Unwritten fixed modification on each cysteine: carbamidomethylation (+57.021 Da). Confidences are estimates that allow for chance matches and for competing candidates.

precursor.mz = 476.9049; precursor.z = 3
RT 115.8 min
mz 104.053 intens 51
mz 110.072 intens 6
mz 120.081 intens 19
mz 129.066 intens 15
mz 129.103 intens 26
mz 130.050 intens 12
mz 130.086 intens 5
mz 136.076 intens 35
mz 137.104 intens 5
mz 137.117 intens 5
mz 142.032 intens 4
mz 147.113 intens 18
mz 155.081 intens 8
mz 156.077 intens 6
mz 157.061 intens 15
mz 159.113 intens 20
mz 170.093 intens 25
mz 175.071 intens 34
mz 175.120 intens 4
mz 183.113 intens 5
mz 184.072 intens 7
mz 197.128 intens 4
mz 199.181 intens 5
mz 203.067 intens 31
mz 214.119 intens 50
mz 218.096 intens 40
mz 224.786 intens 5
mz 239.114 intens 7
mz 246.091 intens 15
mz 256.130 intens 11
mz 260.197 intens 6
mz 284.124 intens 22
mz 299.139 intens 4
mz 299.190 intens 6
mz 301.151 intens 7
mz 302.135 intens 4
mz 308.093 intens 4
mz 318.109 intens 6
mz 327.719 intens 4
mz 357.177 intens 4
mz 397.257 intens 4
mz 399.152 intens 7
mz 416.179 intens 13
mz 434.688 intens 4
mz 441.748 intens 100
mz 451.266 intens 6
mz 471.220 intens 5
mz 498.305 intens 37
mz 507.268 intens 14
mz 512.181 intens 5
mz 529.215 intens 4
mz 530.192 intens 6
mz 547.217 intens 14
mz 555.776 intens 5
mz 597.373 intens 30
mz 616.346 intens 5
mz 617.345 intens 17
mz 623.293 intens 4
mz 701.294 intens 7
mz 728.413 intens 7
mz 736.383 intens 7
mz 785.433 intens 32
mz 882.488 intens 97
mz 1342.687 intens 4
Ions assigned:
441.75	y8^2
882.49	y8
104.05	Imm-M
214.12	internal-VN
218.10	internal-NM-CO
498.31	y4
175.07	a2
785.43	y7
203.07	b2
597.37	y5
129.10	y1-H2O
284.12	b3-H2O
147.11	y1
246.09	internal-NM
507.27	y9^2
547.22	b5
416.18	b4
155.08	internal-PG
239.11	internal-TH
701.29	b7
301.15	internal-SVN
728.41	y6
399.15	b4-NH3
110.07	Imm-H
530.19	b5-NH3
299.19	y5^2
260.20	y2
451.27	internal-VTHI
130.09	y1-NH3
555.78	y10-NH3^2
397.26	y3
302.14	b3
Ranking:
#1 N[Deamidated]SVNMPGMVTHIK: 98%
PTMs: deamidation on N1
Molecular formula: C60H101N17O19S2
Monoisotopic mass: 1427.6901 Da
Precursor error: +1.9 ppm
Explained intensity: 72%
Bond coverage: 11 of 12

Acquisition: The analysed material came from Homo sapiens. Experimental condition: material: cells; strain: 143B.TK- and its rho0 derivative (mixed); method: SILAC labelling, Q Exactive; silac mix: rho0 cells versus parental 143B.TK- cells. The protease used was trypsin. Which fragmentation method? HCD.